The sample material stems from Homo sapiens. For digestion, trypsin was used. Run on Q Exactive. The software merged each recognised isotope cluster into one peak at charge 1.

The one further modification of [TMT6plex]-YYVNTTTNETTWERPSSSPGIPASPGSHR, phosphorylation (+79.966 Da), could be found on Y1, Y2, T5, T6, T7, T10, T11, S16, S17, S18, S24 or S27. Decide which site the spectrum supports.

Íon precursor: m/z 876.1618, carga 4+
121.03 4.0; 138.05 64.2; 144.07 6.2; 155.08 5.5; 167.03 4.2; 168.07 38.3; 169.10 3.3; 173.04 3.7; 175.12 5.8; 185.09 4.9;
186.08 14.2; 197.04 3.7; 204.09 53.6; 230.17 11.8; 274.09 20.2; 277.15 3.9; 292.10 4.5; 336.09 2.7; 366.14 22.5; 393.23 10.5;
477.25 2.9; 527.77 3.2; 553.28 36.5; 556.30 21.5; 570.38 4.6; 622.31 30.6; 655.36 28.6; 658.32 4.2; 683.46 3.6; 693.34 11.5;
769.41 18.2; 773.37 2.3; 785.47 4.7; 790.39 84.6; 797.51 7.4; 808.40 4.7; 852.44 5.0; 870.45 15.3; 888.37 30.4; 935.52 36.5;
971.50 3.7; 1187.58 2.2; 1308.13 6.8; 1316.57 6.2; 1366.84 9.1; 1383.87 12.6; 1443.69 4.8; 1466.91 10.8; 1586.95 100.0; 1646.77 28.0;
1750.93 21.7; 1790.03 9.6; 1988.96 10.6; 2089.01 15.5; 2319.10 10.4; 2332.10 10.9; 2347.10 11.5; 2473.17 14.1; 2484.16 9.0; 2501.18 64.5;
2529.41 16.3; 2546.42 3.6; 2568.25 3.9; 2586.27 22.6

The modification is placed on S24, which gives [TMT6plex]-YYVNTTTNETTWERPSSSPGIPAS[Phospho]PGSHR. It is S24, and not S27, that fits y5^2 at 277.15 and y5 at 553.28. y8 at 888.37, b18 at 2347.10 and b20 at 2501.18: consistent with S24, not with S18. The ions y8 at 888.37, b18 at 2347.10 and b20 at 2501.18 fit S24 and not S17.

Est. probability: 0.99
Ion assignments:
155.08  int. PG
169.10  int. PA
175.12  y1
185.09  int. PS
230.17  tag ion
277.15  y5^2
336.09  int. PAS[Phospho]
393.23  b1
553.28  y5
556.30  b2
622.31  y6-98
655.36  b3
693.34  y7-98
769.41  b4
790.39  y8-98
852.44  b5-18
870.45  b5
888.37  y8
971.50  b6
1988.96  b14
2089.01  y20-98
2319.10  a18
2332.10  y22-98
2347.10  b18
2473.17  a20
2484.16  b20-17
2501.18  b20